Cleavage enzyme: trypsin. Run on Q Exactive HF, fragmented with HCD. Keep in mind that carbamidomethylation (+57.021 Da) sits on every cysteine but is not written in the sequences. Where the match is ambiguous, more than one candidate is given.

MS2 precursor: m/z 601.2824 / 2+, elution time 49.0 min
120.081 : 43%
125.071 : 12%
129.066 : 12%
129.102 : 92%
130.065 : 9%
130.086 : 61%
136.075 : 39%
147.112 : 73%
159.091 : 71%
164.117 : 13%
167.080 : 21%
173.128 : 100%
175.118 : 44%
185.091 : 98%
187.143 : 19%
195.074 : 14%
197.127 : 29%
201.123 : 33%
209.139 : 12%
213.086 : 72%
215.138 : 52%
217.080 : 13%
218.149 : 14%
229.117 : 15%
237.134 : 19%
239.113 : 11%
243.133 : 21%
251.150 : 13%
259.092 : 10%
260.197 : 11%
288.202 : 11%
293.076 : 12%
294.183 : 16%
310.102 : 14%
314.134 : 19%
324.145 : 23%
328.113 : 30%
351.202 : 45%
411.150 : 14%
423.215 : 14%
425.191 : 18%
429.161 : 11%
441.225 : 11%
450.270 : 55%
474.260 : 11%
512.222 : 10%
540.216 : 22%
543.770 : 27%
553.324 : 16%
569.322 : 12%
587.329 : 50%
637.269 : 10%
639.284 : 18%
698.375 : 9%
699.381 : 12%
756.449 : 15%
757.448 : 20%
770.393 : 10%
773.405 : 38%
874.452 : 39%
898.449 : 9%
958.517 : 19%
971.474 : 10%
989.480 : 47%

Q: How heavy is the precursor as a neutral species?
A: The neutral mass is 1200.550 Da, from (m/z − 1.00728) × 2.

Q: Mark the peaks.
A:
147.112  y_1 +K
294.183  y_2 +F
351.202  y_3 +G
450.270  y_4 +V
587.329  y_5 +H
773.405  y_6 +W
874.452  y_7 +T
989.480  y_8 +D
543.770  y_9^2+ +P
213.086  b_2 +DP
328.113  b_3 +D
429.161  b_4 +T
129.102  y_1-H2O
130.086  y_1-NH3
971.474  y_8-H2O
195.074  b_2-H2O
310.102  b_3-H2O
411.150  b_4-H2O
185.091  a_2
209.139  internal-HV-CO
217.080  internal-DT
237.134  internal-HV
314.134  internal-PDT
324.145  internal-WH
423.215  internal-WHV
425.191  internal-TWH
441.225  internal-HVGF
540.216  internal-DTWH
637.269  internal-PDTWH
120.081  imm(F)
159.091  imm(W)

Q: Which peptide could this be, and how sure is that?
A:
- DPDTWHVGFK 0.99